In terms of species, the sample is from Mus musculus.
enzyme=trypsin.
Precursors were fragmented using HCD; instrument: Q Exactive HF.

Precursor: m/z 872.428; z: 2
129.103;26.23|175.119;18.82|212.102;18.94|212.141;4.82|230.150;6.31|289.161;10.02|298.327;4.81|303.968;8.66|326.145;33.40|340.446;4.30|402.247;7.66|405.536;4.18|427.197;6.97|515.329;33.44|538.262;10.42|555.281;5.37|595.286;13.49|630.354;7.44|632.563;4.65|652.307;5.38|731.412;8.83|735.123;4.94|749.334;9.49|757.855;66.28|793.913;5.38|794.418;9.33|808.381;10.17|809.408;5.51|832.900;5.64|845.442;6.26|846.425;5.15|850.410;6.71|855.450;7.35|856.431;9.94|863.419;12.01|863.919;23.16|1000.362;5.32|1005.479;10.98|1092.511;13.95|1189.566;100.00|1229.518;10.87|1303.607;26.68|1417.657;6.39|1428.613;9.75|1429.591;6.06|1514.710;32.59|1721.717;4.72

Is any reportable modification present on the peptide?
Yes. Reportable: carbamidomethylation on C8.

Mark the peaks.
[(175.119, "y1"), (289.161, "y2"), (402.247, "y3"), (515.329, "y4"), (630.354, "y5"), (731.412, "y6"), (845.442, "y7"), (1005.479, "y8"), (1092.511, "y9"), (1189.566, "y10"), (595.286, "y10^2"), (1303.607, "y11"), (652.307, "y11^2"), (1417.657, "y12"), (1514.710, "y13"), (757.855, "y13^2"), (808.381, "y14^2"), (230.150, "b2"), (555.281, "b5"), (1229.518, "b11"), (749.334, "y13-NH3^2"), (212.141, "b2-H2O"), (538.262, "b5-NH3"), (863.419, "precursor-H2O^2"), (863.919, "precursor-NH3^2"), (212.102, "int PN"), (326.145, "int PNN"), (427.197, "int TPNN")]

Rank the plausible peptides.
- KTPNNPSC(+57.02)NTDLINR (0.99)

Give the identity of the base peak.
The peak at m/z 1189.566 is assigned to y10, which represents the last 10 residues (PSCNTDLINR), charge 1+.